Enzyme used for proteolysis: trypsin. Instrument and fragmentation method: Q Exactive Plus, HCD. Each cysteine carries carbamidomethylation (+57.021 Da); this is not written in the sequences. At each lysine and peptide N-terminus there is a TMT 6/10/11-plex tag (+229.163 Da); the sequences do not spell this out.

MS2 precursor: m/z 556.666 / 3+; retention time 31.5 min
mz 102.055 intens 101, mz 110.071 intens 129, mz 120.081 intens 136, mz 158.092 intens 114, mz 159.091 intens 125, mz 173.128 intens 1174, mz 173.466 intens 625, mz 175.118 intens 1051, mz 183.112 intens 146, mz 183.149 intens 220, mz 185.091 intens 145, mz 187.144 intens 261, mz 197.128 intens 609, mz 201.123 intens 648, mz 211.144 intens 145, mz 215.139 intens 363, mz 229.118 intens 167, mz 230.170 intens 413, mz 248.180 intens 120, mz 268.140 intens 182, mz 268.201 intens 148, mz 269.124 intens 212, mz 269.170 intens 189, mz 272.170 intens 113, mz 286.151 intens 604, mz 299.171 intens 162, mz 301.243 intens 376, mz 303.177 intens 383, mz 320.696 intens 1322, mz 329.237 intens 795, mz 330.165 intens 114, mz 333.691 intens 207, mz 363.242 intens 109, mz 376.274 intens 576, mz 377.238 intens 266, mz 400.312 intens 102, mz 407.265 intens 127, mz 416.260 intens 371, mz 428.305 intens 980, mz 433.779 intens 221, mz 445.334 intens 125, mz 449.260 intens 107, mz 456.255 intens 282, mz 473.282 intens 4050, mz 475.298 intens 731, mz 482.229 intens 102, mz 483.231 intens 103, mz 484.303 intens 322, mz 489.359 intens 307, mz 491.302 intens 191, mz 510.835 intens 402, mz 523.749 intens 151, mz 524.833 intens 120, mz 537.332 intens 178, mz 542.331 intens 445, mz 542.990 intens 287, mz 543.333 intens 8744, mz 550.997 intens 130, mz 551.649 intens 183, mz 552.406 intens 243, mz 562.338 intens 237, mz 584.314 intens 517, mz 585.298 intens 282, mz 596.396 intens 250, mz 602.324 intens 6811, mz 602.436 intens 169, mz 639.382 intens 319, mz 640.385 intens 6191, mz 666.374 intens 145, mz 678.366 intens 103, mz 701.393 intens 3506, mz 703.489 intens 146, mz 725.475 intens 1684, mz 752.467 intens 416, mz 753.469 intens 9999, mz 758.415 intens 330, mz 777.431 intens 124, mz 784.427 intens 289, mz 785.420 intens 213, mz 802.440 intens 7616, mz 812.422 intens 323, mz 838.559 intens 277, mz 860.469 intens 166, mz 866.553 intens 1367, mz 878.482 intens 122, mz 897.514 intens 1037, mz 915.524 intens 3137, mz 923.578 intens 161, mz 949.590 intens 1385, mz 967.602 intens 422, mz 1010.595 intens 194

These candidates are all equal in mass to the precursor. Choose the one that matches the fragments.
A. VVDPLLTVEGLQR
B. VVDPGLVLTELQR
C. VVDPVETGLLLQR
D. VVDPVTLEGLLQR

The peptide is VVDPLLTVEGLQR (A). Compare the matched b and y ions: 15 for A, 7 for B, 7 for C and 7 for D.

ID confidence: 0.99
Annotation: 102.055 = imm. E, 158.092 = y1-NH3, 173.128 = TV-CO internal, 175.118 = y1, 183.112 = TV-H2O internal, 183.149 = PL-CO internal, 187.144 = LT-CO internal, 197.128 = LT-H2O internal, 201.123 = TV internal, 211.144 = PL internal, 215.139 = LT internal, 229.118 = VE internal, 230.170 = tag ion, 286.151 = y2-NH3, 299.171 = GLQ internal, 301.243 = a1, 303.177 = y2, 329.237 = b1, 330.165 = TVE internal, 400.312 = a2, 416.260 = y3, 428.305 = b2, 449.260 = y8-H2O^2+, 456.255 = y4-NH3, 473.282 = y4, 543.333 = b3, 550.997 = precursor-NH3^3+, 584.314 = y5-H2O, 585.298 = y5-NH3, 602.324 = y5, 640.385 = b4, 701.393 = y6, 725.475 = a5, 753.469 = b5, 784.427 = y7-H2O, 785.420 = y7-NH3, 802.440 = y7, 838.559 = a6, 866.553 = b6, 897.514 = y8-H2O, 915.524 = y8, 949.590 = b7-H2O, 967.602 = b7, 1010.595 = y9-H2O